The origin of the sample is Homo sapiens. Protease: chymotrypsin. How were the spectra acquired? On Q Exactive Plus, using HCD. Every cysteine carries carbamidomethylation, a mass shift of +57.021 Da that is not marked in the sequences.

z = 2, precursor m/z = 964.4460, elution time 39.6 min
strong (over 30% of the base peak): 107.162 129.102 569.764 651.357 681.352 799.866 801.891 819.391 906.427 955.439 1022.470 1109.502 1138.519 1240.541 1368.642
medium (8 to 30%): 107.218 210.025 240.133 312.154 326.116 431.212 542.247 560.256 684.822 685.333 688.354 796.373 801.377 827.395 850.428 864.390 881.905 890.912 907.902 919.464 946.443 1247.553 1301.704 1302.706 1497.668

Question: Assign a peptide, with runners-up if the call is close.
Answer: LSETEKMSPEDRAKCF
Estimated confidence: 0.99

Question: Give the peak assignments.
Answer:
ion	m/z
b3-H2O	312.15
y2	326.12
b4	431.21
b5-H2O	542.25
b5	560.26
y5	681.35
y11++	684.82
b6	688.35
y6	796.37
y13++	799.87
b7-H2O	801.38
b14++	801.89
b7	819.39
y14++	864.39
b15++	881.91
b8	906.43
y15++	907.90
precursor-H2O++	955.44
y8	1022.47
y9	1109.50
y10	1240.54
b11	1247.55
y11	1368.64
y12	1497.67

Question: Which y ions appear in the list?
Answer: y2, y5, y6, y8, y9, y10, y11, y12, y13, y14 and y15.

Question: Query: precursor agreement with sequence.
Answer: Calculation gives m/z 964.4481, hence an error of -2.1 ppm.